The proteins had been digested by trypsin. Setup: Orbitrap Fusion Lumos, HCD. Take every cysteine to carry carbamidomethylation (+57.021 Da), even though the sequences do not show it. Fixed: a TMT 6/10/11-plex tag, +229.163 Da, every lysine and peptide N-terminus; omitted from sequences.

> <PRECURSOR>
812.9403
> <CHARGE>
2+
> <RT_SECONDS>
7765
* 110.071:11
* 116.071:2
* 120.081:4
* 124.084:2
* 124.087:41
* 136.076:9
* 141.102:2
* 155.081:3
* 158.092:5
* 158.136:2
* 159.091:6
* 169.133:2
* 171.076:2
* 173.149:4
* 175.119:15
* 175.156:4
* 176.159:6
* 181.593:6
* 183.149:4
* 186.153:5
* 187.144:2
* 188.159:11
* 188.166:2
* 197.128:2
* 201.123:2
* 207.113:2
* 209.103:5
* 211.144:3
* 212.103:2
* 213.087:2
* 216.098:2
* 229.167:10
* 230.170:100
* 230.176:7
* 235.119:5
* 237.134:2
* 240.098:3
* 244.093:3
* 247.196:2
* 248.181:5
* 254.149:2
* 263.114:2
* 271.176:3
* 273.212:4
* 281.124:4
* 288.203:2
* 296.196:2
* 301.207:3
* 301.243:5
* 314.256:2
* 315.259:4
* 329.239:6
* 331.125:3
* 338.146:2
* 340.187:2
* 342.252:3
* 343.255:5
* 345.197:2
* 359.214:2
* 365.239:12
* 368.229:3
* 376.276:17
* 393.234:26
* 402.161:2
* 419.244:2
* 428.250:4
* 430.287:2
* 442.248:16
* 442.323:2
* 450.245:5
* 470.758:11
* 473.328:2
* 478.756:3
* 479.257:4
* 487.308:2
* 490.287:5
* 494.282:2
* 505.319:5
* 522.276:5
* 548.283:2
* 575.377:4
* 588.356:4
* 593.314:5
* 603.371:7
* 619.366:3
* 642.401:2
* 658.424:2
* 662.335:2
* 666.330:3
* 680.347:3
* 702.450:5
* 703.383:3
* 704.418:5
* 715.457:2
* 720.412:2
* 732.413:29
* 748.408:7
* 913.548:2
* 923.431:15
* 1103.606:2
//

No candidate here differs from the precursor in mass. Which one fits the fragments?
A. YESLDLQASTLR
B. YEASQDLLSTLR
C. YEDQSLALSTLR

The answer is B.

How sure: 99%
Ions assigned: 136.08 (Y immonium); 158.09 (y1-NH3); 175.12 (y1); 230.17 (cleaved tag); 271.18 (y2-NH3); 288.20 (y2); 365.24 (a1); 393.23 (b1); 494.28 (a2); 522.28 (b2); 593.31 (b3); 662.34 (b4-H2O); 680.35 (b4); 702.45 (y6); 923.43 (b6); 1103.61 (y10)